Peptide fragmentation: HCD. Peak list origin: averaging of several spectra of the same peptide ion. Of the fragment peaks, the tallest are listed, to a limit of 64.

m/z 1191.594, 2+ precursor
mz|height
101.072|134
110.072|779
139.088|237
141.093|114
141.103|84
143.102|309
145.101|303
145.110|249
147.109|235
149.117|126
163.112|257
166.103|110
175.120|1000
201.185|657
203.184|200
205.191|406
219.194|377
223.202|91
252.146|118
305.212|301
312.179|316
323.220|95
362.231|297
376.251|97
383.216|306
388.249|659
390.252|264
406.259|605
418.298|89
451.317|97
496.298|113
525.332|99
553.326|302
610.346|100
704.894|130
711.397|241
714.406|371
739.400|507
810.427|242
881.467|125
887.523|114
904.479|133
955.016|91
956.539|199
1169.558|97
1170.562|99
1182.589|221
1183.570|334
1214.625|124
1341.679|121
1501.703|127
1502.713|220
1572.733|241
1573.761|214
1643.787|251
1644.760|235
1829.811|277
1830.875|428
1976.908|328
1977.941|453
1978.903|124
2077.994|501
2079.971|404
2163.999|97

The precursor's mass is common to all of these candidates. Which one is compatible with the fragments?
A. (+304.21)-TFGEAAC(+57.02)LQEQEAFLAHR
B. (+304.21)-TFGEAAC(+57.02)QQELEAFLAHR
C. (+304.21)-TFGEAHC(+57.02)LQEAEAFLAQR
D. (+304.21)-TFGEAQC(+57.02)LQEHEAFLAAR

Which one? B, (+304.21)-TFGEAAC(+57.02)QQELEAFLAHR. Matches (b and y ions) = 17 for A, 19 for B, 11 for C and 10 for D.

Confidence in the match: 99%
Fragment assignments:
175.120  y1 +R
312.179  y2 +H
383.216  y3 +A
496.298  y4 +L
714.406  y6 +AF
956.539  y8 +LE
1341.679  y11 +QQE
1501.703  y12 +C(+57.02)
1572.733  y13 +A
1643.787  y14 +A
1829.811  y16 +GE
1976.908  y17 +F
406.259  b1 +(+304.21)-T
553.326  b2 +F
610.346  b3 +G
739.400  b4 +E
810.427  b5 +A
881.467  b6 +A
1169.558  b8 +C(+57.02)Q
525.332  a2
711.397  a4
1182.589  precursor-H2O++
101.072  imm(Q)
110.072  imm(H)
305.212  intact tag
1170.562  b8 isotope
1502.713  y12 isotope
1573.761  y13 isotope
1977.941  y17 isotope